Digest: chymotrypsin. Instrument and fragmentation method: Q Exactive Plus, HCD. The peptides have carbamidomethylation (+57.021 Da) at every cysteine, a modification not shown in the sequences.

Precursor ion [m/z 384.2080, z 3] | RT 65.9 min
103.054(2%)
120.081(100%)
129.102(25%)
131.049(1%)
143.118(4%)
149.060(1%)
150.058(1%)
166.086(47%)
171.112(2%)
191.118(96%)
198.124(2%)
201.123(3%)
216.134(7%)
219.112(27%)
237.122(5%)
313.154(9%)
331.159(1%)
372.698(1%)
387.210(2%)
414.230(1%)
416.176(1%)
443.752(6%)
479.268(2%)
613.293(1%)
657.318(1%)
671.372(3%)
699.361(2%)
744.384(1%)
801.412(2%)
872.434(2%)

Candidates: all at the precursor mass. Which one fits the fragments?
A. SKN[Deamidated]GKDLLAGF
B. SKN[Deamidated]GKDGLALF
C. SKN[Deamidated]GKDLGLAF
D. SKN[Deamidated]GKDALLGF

Select C (SKN[Deamidated]GKDLGLAF). Matches (b and y ions) = 5 for A, 5 for B, 7 for C and 3 for D.

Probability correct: 0.98
What each peak is:
166.086,y1
237.122,y2
216.134,b2
331.159,b3
744.384,b7
372.698,b7^2
801.412,b8
219.112,y2-H2O
198.124,b2-H2O
313.154,b3-H2O
613.293,b6-H2O
143.118,int LG-CO
171.112,int LG
416.176,int N[Deamidated]GKD
120.081,Imm-F